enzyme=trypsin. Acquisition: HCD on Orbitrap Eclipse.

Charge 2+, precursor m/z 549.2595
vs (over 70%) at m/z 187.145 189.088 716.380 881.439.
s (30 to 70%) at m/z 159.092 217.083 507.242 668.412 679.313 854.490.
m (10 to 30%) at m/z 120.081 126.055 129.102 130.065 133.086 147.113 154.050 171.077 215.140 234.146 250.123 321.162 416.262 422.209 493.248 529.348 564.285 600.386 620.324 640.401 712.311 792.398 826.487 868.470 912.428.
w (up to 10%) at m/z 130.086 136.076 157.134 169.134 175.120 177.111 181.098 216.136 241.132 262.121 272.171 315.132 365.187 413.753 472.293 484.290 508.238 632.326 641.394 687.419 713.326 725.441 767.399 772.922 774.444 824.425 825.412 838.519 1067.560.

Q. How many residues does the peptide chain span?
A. Its length is 10 residues.

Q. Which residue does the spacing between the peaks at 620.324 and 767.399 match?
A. Observed difference: 147.075. Matching residue: phenylalanine (F). Residue mass: 147.068.

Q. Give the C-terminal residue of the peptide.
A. K = lysine.

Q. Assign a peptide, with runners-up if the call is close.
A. {"SEGGFIWACK": "99%"}

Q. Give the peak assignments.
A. 147.113 (y1), 250.123 (y2), 321.162 (y3), 507.242 (y4), 620.324 (y5), 767.399 (y6), 824.425 (y7), 881.439 (y8), 217.083 (b2), 129.102 (y1-H2O), 130.086 (y1-NH3), 189.088 (a2), 262.121 (int. GGF), 120.081 (immonium F), 159.092 (immonium W)

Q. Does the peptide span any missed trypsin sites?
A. Missed cleavages: none.

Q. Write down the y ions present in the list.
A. y1, y2, y3, y4, y5, y6, y7 and y8.

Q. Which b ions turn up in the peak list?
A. b2.